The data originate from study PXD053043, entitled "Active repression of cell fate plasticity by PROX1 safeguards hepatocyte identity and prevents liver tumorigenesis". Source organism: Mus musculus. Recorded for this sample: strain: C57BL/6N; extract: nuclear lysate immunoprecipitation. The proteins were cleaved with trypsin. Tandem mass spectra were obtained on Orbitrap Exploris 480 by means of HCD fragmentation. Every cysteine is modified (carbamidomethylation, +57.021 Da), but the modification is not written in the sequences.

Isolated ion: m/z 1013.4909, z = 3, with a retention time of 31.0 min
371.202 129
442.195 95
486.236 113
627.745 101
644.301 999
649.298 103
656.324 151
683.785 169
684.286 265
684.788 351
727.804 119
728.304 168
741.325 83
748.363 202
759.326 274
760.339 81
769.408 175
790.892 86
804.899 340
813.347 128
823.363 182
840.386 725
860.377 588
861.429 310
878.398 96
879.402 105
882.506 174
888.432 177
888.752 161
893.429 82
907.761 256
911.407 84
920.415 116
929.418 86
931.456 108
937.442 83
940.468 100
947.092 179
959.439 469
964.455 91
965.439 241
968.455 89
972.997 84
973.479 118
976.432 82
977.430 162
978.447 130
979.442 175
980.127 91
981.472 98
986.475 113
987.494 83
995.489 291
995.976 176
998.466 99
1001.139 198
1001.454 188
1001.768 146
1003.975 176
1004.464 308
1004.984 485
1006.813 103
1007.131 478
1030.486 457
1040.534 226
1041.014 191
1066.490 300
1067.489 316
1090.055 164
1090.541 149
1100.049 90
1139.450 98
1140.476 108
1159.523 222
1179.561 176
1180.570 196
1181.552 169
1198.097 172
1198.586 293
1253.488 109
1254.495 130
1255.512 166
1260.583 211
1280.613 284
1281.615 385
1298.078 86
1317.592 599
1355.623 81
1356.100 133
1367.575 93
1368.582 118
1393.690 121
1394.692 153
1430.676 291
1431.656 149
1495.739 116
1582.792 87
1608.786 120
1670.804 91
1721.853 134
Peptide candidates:
  SPQGQNEVPKETEAILGTEAVTDPGGEER, probability 0.85
Monoisotopic mass: 3037.4476 Da; Intensity explained: 42%; Backbone bonds with an ion: 13 of 28; From protein: pre-rRNA 2'-O-ribose RNA methyltransferase FTSJ3 (Ftsj3, Q9DBE9)
Fragment assignments: [(644.301, "y6"), (759.326, "y7"), (860.377, "y8"), (959.439, "y9"), (1030.486, "y10"), (1159.523, "y11"), (1260.583, "y12"), (1317.592, "y13"), (1430.676, "y14"), (1100.049, "y21++"), (741.325, "b7"), (840.386, "b8"), (937.442, "b9"), (748.363, "b14++"), (1608.786, "b15"), (804.899, "b15++"), (1721.853, "b16"), (861.429, "b16++"), (940.468, "b18++"), (1004.984, "b19++"), (1040.534, "b20++"), (1090.055, "b21++"), (1198.097, "b23++"), (978.447, "y19-H2O++"), (823.363, "b8-NH3"), (920.415, "b9-NH3"), (931.456, "b18-H2O++"), (995.976, "b19-H2O++"), (656.324, "internal PKETEA")]